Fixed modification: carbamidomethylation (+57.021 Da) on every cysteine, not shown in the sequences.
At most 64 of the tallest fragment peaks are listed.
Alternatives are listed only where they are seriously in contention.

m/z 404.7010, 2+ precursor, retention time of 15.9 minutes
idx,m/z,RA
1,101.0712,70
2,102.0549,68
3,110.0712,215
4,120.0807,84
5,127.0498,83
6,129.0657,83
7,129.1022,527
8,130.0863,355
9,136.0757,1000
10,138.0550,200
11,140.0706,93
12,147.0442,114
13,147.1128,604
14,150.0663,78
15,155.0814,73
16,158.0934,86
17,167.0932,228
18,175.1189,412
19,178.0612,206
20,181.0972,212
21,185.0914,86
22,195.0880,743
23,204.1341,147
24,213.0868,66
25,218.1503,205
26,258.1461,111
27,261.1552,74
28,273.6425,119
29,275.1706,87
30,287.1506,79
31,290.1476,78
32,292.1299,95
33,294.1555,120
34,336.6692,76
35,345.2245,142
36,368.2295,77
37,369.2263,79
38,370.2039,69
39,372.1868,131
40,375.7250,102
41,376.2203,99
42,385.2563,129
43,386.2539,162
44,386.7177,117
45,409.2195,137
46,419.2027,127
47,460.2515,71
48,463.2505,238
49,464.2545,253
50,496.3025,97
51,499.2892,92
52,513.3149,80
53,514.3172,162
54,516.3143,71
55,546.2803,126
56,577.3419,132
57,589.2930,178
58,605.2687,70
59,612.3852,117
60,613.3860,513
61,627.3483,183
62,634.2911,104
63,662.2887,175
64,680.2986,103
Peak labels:
147.1128: y1
204.1341: y2
275.1706: y3
185.0914: b2
419.2027: b4
605.2687: b6
662.2887: b7
129.1022: y1-H2O
130.0863: y1-NH3
258.1461: y3-NH3
372.1868: y4-H2O
294.1555: a3
634.2911: a7
110.0712: H immonium
Best hit: SPHPDAGK
Chance of being right: 95%
Modifications: none | Calculated mass: 807.3875 Da | Precursor error: -0.1 ppm | Backbone bonds with an ion: 5 of 7 | From protein: Rap1 GTPase-activating protein 1 (RAP1GAP, P47736) | Protein positions: 631-638 | Precursor neutral mass: 807.387 Da

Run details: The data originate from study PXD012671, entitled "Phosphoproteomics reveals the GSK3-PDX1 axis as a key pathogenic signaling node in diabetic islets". Species listed for the study: Homo sapiens and Mus musculus. SDC lysis, single-step reduction/alkylation, tryptic digestion (iST); phosphopeptides enriched with TiO2 (EasyPhos); single-run LC-MS/MS without prefractionation on Q Exactive. Experimental condition: material: pancreatic islets. Peptides were produced with trypsin as the protease. Fragmentation was carried out by HCD, with Q Exactive as the instrument.